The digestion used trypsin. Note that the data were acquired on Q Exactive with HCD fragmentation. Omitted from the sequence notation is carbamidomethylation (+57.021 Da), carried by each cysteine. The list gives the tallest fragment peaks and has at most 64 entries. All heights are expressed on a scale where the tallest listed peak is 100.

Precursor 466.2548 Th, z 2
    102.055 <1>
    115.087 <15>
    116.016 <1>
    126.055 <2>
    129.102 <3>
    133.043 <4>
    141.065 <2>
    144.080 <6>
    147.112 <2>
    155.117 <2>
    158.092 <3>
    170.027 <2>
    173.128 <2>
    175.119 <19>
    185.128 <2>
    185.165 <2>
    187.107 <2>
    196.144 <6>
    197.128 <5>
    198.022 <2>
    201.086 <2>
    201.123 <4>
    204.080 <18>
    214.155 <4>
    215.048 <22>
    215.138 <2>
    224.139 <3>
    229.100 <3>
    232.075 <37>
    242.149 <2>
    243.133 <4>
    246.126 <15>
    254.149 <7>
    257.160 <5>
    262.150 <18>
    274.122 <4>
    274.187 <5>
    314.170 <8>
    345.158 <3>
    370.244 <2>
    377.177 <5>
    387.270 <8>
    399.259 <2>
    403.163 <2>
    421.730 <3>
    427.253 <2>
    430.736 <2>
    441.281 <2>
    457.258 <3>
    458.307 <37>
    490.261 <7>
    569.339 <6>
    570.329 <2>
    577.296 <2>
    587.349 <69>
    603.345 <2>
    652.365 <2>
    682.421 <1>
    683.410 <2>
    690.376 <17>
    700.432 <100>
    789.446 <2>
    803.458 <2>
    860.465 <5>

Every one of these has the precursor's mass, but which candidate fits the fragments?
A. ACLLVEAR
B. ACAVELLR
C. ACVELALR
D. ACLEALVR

It is D, ACLEALVR.

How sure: 99%
Ion assignments: 175.119 y1 | 274.187 y2 | 387.270 y3 | 458.307 y4 | 587.349 y5 | 700.432 y6 | 860.465 y7 | 430.736 y7^2 | 232.075 b2 | 345.158 b3 | 158.092 y1-17 | 257.160 y2-17 | 370.244 y3-17 | 441.281 y4-17 | 569.339 y5-18 | 570.329 y5-17 | 682.421 y6-18 | 683.410 y6-17 | 421.730 y7-18^2 | 204.080 a2 | 185.128 int(AL) | 201.086 int(EA) | 215.138 int(LE-28) | 243.133 int(LE) | 246.126 int(CL-28) | 274.122 int(CL) | 314.170 int(LEA) | 403.163 int(CLE) | 427.253 int(LEAL) | 102.055 E immonium | 133.043 C(cam) immonium